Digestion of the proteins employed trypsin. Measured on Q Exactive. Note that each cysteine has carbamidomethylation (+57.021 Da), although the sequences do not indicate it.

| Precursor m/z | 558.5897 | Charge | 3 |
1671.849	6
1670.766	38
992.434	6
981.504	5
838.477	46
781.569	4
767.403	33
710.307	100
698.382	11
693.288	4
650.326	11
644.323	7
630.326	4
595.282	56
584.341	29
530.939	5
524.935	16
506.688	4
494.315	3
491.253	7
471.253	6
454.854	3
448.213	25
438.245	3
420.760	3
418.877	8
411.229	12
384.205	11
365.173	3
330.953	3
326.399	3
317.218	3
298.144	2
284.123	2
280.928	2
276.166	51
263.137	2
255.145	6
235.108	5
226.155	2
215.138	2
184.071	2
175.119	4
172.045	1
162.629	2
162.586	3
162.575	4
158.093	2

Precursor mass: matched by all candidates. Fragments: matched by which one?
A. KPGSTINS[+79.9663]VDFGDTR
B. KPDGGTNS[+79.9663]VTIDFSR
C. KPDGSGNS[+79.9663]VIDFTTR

A, peptide KPGSTINS[+79.9663]VDFGDTR. Matched fragment ions of the b and y series: 10 for A, 2 for B and 3 for C.

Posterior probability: 99%
Assigned peaks: 175.12 = y1 +R, 276.17 = y2 +T, 448.21 = y4 +GD, 595.28 = y5 +F, 298.14 = y5++, 710.31 = y6 +D, 226.16 = b2 +KP, 471.25 = b5 +GST, 584.34 = b6 +I, 698.38 = b7 +N, 158.09 = y1-NH3, 693.29 = y6-NH3, 992.43 = y9-H3PO4, 767.40 = b8-H3PO4, 384.21 = b8-H3PO4++, 981.50 = b10-H3PO4, 491.25 = b10-H3PO4++, 215.14 = internal-TI